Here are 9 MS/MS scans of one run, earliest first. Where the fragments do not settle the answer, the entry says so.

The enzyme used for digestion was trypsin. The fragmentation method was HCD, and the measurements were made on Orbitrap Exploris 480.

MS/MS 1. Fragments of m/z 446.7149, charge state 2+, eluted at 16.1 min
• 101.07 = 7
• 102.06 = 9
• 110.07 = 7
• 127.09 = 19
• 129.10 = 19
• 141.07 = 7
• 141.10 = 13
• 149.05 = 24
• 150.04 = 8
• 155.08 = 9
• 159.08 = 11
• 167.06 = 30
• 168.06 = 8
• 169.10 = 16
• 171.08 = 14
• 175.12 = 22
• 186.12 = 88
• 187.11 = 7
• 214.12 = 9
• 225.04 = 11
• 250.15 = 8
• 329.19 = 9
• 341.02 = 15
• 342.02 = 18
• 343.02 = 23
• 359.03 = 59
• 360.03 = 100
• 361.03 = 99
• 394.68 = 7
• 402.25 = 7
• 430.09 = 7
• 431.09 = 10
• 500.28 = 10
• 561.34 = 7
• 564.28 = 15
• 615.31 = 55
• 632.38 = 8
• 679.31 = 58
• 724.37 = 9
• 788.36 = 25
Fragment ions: 102.06: imm(E), 175.12: y1, 186.12: a2, 214.12: b2, 500.28: y4-CH4SO, 564.28: y4, 615.31: y5-CH4SO, 679.31: y5
ID: NVDEM(+15.99)LR - probable, 95%
Precursor mass error: +3.6 ppm
Order not fixed by the main ion series: N1-V2, E4-L6

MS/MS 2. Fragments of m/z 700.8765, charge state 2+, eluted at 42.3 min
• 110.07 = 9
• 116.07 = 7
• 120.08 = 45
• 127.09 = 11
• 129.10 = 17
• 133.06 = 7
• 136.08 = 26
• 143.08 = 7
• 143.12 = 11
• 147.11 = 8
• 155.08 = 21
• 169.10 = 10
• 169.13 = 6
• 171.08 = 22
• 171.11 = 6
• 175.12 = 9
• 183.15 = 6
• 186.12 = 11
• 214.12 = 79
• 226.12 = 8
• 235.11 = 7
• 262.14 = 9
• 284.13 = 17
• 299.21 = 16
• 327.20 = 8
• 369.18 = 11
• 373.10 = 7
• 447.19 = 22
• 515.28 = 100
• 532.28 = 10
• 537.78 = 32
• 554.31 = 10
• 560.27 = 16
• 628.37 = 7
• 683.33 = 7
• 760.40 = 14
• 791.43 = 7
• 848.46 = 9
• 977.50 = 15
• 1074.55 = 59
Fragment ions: 127.09: internal-PG-CO, 129.10: y1-H2O, 136.08: imm(Y), 147.11: y1, 155.08: internal-PG, 186.12: a3, 214.12: b3, 262.14: y2, 284.13: internal-PGE, 299.21: a4, 327.20: b4, 369.18: internal-PGVD, 447.19: internal-PGEY, 515.28: y5, 537.78: y10^2+, 560.27: internal-PGEYI, 628.37: y6, 791.43: y7, 977.50: y9, 1074.55: y10
ID: GGVIPGEYIPGVDK - secure, 99%
Precursor mass error: +2.7 ppm
Order not fixed by the main ion series: G1-V3, G6-E7, P10-V12

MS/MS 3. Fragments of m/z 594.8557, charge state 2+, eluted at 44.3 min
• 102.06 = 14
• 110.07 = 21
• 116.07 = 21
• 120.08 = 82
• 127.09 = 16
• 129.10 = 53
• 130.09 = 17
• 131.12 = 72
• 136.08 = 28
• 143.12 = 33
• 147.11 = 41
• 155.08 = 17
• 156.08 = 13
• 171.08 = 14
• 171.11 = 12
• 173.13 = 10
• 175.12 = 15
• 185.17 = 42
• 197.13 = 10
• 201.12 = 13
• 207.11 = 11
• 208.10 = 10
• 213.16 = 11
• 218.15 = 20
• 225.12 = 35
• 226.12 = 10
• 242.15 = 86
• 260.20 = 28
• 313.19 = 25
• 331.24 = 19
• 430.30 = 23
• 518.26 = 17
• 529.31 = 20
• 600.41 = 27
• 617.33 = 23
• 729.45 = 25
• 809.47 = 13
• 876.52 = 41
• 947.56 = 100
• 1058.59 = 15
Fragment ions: 102.06: imm(E), 120.08: imm(F), 129.10: y1-H2O, 130.09: y1-NH3, 143.12: internal-GI-CO, 147.11: y1, 171.11: internal-GI, 185.17: internal-IV-CO, 201.12: y2-NH3, 213.16: internal-IV, 218.15: y2, 225.12: b2-NH3, 242.15: b2, 313.19: b3, 331.24: y3, 430.30: y4, 529.31: y10-H2O^2+, 600.41: y6, 729.45: y7, 876.52: y8, 947.56: y9, 1058.59: y10-NH3
ID: LQAFEGIVIAK - secure, 99%
Precursor mass error: +4.6 ppm
Order not fixed by the main ion series: L1-Q2, G6-I7

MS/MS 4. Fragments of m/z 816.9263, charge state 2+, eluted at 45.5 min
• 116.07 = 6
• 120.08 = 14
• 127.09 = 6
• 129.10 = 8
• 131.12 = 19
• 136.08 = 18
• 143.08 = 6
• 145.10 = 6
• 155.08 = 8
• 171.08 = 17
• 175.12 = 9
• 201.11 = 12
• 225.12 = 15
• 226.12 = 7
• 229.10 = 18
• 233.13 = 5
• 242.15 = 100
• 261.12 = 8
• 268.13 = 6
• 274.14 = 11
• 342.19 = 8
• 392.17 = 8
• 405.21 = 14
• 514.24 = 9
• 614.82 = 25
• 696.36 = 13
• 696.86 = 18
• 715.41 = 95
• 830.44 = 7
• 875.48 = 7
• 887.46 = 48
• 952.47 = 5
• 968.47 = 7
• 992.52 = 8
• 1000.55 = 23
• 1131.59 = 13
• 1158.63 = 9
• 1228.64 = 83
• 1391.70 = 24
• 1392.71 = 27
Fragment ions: 136.08: imm(Y), 175.12: y1, 201.11: internal-PM-CO, 225.12: b2-NH3, 229.10: internal-PM, 233.13: internal-YP-CO, 242.15: b2, 261.12: internal-YP, 342.19: internal-PMI, 392.17: internal-YPM, 405.21: b3, 514.24: internal-PMIGD, 614.82: y12^2+, 696.36: y13^2+, 696.86: y13^2+ 13C, 715.41: y7, 830.44: y8, 887.46: y9, 1000.55: y10, 1131.59: y11, 1228.64: y12, 1391.70: y13, 1392.71: y13 13C
ID: IQYPMIGDPTGAITR - secure, 99%
Precursor mass error: +2.4 ppm
Order not fixed by the main ion series: I1-Q2, P9-T14

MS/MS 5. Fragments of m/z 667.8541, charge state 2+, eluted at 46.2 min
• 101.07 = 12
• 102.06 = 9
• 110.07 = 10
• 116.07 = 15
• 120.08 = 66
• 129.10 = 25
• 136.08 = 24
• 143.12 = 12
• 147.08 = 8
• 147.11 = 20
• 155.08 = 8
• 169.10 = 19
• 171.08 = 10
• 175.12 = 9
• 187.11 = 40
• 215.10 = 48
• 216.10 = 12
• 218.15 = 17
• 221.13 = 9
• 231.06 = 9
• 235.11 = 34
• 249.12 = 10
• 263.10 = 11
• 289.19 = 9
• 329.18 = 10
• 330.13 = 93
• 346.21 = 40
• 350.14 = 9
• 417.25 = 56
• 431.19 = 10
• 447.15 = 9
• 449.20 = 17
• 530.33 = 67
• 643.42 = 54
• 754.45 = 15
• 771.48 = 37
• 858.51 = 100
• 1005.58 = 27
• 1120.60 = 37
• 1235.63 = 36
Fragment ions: 101.07: imm(Q), 120.08: imm(F), 129.10: y1-H2O, 147.11: y1, 187.11: a2, 215.10: b2, 216.10: internal-SQ, 218.15: y2, 231.06: internal-DD, 235.11: internal-FS, 263.10: internal-DF, 289.19: y3, 329.18: y4-NH3, 330.13: b3, 346.21: y4, 350.14: internal-DFS, 417.25: y5, 530.33: y6, 643.42: y7, 754.45: y8-NH3, 771.48: y8, 858.51: y9, 1005.58: y10, 1120.60: y11, 1235.63: y12
ID: VDDFSQIIAGAAK - secure, 99%
Precursor mass error: +4.4 ppm
Order not fixed by the main ion series: none

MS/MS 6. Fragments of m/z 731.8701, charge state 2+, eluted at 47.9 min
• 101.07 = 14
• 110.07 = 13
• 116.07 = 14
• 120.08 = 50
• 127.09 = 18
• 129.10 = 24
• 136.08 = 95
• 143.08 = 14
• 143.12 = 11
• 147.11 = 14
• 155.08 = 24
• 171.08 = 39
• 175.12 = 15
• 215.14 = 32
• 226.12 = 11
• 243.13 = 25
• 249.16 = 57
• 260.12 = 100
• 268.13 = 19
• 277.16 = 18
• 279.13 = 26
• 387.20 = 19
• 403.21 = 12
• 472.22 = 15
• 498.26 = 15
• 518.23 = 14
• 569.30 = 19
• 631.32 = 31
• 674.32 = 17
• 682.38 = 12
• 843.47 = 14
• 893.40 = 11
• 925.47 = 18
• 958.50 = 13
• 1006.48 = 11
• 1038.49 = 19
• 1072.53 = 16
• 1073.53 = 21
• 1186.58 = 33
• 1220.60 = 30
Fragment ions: 120.08: imm(F), 129.10: y1-H2O, 136.08: imm(Y), 147.11: y1, 249.16: a2, 277.16: b2, 498.26: y4, 569.30: y5, 682.38: y6, 925.47: y8, 1072.53: y9, 1186.58: y10
ID: YLNFNEIASYTK - secure, 99%
Precursor mass error: +8.0 ppm
Order not fixed by the main ion series: Y1-L2, N5-E6, S9-T11

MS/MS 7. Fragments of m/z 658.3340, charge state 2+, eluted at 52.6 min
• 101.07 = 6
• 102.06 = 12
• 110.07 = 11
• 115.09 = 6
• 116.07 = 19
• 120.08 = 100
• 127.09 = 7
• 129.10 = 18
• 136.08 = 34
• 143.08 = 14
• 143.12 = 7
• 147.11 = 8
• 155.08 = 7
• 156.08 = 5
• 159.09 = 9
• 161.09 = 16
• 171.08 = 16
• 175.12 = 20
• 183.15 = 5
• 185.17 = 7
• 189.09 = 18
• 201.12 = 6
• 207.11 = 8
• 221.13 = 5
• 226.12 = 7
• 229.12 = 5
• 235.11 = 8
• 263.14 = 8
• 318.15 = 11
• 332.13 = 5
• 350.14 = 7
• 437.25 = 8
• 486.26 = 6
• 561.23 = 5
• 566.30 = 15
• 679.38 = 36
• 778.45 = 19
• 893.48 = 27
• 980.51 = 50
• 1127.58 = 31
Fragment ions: 102.06: imm(E), 120.08: imm(F), 136.08: imm(Y), 161.09: a2, 171.08: b2-H2O, 175.12: y1, 189.09: b2, 207.11: internal-FS-CO, 235.11: internal-FS, 263.14: internal-YV, 318.15: b3-H2O, 332.13: internal-FSD-H2O, 350.14: internal-FSD, 437.25: y3, 566.30: y4, 679.38: y5, 778.45: y6, 893.48: y7, 980.51: y8, 1127.58: y9
ID: STFSDVLEYVR - secure, 99%
Precursor mass error: +6.0 ppm
Order not fixed by the main ion series: S1-T2, Y9-V10

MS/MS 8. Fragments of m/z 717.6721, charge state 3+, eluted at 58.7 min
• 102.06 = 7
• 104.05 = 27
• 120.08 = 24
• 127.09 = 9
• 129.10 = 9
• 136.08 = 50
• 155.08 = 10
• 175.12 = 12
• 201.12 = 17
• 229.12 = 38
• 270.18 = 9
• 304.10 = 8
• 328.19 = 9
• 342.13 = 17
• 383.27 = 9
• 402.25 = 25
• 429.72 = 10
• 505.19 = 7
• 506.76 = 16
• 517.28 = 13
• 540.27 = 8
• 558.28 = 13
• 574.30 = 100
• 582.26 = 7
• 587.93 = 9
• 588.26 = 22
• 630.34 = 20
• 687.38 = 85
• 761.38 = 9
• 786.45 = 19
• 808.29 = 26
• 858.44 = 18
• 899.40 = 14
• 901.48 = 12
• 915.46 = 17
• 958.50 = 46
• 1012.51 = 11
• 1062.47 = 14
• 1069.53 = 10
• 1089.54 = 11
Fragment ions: 102.06: imm(E), 104.05: imm(M), 136.08: imm(Y), 175.12: y1, 201.12: a2, 229.12: b2, 270.18: internal-VIG, 304.10: internal-MGD, 328.19: b3, 342.13: internal-PED, 402.25: y3, 505.19: internal-PEDY, 517.28: y4, 540.27: b5-H2O, 558.28: b5, 574.30: y5, 687.38: y6, 786.45: y7, 899.40: b8, 901.48: y8, 958.50: y9, 1062.47: b9, 1089.54: y10
ID: VEVETPEDYMGDVIGDLNR - secure, 99%
Precursor mass error: +5.0 ppm
Order not fixed by the main ion series: V1-E2, E4-T5, P6-D8, L17-N18

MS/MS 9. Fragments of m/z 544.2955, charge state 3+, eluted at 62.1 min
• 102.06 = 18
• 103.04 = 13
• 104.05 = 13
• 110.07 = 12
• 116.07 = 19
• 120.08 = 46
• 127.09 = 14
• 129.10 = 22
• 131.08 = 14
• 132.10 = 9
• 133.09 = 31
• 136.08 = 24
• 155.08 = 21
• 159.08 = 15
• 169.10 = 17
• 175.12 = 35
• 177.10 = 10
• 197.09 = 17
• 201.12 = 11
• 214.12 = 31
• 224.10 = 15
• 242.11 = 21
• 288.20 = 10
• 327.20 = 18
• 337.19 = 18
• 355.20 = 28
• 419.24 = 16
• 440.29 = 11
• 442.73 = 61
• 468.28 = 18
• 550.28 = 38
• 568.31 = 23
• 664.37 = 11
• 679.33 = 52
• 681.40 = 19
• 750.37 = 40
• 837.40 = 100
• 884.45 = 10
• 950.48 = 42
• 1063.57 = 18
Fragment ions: 102.06: imm(E), 104.05: imm(M), 127.09: internal-PG-CO, 131.08: internal-SA-CO, 155.08: internal-PG, 159.08: internal-SA, 175.12: y1, 197.09: b2-NH3, 201.12: internal-SL, 214.12: b2, 224.10: internal-PGS-H2O, 242.11: internal-PGS, 288.20: y2, 355.20: internal-PGSL, 419.24: y3, 468.28: internal-PGSLI, 550.28: y4, 568.31: b6, 664.37: b7-NH3, 679.33: y5, 681.40: b7, 750.37: y6, 837.40: y7, 950.48: y8, 1063.57: y9
ID: VNPGSLILSAEMMLR - uncertain, 50%; VNPGSIILSAEMMLR - uncertain, 50%
The I/L forms fit the peaks equally well.